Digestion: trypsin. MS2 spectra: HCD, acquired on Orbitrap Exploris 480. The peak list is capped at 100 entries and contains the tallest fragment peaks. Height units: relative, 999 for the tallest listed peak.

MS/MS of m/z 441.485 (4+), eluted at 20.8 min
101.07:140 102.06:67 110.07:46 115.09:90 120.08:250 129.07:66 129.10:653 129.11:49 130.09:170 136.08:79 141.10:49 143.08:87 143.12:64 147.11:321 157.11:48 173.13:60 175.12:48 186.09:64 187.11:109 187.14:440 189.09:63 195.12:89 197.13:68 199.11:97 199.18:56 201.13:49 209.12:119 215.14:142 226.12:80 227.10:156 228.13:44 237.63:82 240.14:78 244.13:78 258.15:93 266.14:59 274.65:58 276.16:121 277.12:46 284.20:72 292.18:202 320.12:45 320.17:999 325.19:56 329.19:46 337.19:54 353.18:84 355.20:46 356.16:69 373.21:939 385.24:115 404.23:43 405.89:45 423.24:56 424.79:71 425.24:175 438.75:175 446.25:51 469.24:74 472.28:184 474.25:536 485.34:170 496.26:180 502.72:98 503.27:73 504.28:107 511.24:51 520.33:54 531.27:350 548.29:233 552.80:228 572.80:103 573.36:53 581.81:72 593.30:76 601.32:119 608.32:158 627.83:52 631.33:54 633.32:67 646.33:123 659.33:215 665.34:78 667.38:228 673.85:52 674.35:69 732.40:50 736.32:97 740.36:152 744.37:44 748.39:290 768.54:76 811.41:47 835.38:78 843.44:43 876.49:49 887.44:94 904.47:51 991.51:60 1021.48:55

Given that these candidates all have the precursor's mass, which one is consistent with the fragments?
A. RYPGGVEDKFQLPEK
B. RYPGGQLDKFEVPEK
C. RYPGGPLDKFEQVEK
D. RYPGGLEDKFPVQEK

B, namely RYPGGQLDKFEVPEK.

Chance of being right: 99%
Assignments:
ion	m/z
Imm-Q	101.07
Imm-E	102.06
Imm-F	120.08
y(1)-H2O	129.10
a(1)	129.11
y(1)-NH3	130.09
Imm-Y	136.08
y(1)	147.11
internal GQ	186.09
y(3)^2	187.11
internal VP	197.13
internal PE-CO	199.11
b(3)^2	209.12
internal PE	227.10
b(4)^2	237.63
internal DK	244.13
y(2)-H2O	258.15
b(5)^2	266.14
y(2)	276.16
internal FE	277.12
a(2)	292.18
b(2)	320.17
y(3)-H2O	355.20
y(3)	373.21
y(7)^2	438.75
a(4)	446.25
y(4)	472.28
b(4)	474.25
y(8)^2	496.26
a(5)	503.27
internal LDKF	504.28
b(5)	531.27
y(9)^2	552.80
b(10)-H2O^2	572.80
b(10)^2	581.81
y(5)	601.32
y(10)-NH3^2	608.32
a(6)	631.33
b(11)^2	646.33
b(6)	659.33
y(12)-NH3^2	665.34
y(12)^2	673.85
y(12)^2 iso1	674.35
b(13)^2	744.37
y(6)	748.39
y(7)	876.49
b(8)	887.44
y(8)	991.51